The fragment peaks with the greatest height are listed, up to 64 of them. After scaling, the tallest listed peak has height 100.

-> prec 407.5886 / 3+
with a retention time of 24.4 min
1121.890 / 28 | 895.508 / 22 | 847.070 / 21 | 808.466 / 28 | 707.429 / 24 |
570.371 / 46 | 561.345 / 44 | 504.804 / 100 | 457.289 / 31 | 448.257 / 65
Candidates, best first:
1. VILSTHLGRPK 0.99
Modified residues: none
Theoretical neutral mass: 1219.7401 Da
Precursor mass error: +3.2 ppm
Matched intensity: 88%
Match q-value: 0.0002
Order taken from the database: G8-K11
Ions assigned: 448.257 -> y8^2+; 457.289 -> y4; 504.804 -> y9^2+; 561.345 -> y10^2+; 570.371 -> y5; 707.429 -> y6; 808.466 -> y7; 895.508 -> y8

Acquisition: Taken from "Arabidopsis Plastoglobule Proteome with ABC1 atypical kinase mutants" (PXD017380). Species: Arabidopsis thaliana. Sample details: strain: Col-0; time: 2.5 weeks growth; medium: soil, 16 hour photoperiod. The protein sample was treated with trypsin for digestion. MS instrument: Q Exactive.